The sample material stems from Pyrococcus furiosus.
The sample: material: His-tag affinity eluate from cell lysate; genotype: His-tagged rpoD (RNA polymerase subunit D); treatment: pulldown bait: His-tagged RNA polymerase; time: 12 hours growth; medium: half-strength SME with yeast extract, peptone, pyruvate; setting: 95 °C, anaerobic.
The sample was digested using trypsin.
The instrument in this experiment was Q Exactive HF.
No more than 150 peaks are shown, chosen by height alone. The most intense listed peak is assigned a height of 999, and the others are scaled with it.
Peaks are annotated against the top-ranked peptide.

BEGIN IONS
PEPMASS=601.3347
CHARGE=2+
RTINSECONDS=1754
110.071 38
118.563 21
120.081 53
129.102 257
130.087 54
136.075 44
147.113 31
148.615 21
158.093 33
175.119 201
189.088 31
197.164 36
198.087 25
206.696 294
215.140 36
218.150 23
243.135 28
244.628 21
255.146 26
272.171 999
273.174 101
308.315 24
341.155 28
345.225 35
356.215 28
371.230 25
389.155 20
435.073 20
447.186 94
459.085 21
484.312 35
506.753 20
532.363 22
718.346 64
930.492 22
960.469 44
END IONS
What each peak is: 175.12 (y1 +R), 272.17 (y2 +P), 718.35 (y6), 960.47 (y8 +EL), 371.23 (b3 +KLE), 484.31 (b4 +L), 930.49 (b8), 158.09 (y1-NH3), 255.15 (y2-NH3), 215.14 (int LE-CO), 243.14 (int LE), 356.22 (int LEL), 447.19 (int PAYD), 136.08 (imm Y), 273.17 (y2 iso1)
Likeliest peptide: KLELPAYDPR [confident]
Calculated monoisotopic mass: 1200.6503 Da
Mass error: +3.8 ppm
Precursor neutral mass: 1200.655 Da